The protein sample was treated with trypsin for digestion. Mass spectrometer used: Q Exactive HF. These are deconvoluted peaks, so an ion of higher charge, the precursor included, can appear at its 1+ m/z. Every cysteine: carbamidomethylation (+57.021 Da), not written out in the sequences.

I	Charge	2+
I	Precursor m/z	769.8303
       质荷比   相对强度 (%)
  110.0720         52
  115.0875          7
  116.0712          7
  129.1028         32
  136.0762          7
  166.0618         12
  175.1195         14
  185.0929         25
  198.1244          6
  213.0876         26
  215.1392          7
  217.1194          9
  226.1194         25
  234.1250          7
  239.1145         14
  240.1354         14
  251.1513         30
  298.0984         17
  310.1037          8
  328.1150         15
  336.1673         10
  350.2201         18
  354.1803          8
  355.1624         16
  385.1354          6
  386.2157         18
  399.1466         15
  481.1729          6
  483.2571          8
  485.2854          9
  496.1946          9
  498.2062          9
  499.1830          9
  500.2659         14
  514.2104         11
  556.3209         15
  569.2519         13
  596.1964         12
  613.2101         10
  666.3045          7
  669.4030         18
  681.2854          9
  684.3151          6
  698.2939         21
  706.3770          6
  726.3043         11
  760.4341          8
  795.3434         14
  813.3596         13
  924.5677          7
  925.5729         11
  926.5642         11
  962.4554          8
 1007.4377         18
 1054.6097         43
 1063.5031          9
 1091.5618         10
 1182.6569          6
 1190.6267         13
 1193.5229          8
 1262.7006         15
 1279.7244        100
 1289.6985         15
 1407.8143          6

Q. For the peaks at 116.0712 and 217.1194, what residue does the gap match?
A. Taking the difference yields 101.0482, in agreement with threonine (T), residue mass 101.0477.

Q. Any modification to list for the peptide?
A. No modifications to list.

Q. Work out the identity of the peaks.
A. 116.0712 y1 | 217.1194 y2 | 354.1803 y3 | 514.2104 y4 | 684.3151 y6 | 813.3596 y7 | 213.0876 b2 | 328.1150 b3 | 385.1354 b4 | 499.1830 b5 | 726.3043 b7 | 336.1673 y3-H2O | 496.1946 y4-H2O | 666.3045 y6-H2O | 795.3434 y7-H2O | 569.2519 y10-NH3^2 | 310.1037 b3-H2O | 481.1729 b5-H2O | 596.1964 b6-NH3 | 1007.4377 b10-H2O | 185.0929 a2 | 399.1466 CHT internal | 110.0720 H immonium

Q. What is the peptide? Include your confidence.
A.
1) DPDGNNIEAVCHTP (0.99)

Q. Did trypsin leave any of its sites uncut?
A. No missed cleavages.

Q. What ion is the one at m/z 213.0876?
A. The peak at m/z 213.0876 is assigned to b2, which represents the first 2 residues (DP), charge 1+.

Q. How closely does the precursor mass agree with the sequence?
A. Calc. m/z 769.8306, error -0.4 ppm.

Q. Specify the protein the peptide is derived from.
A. Glyoxalase-like domain protein (SRIMR7_06465, A0ABY3YUS9), residues 108 to 121.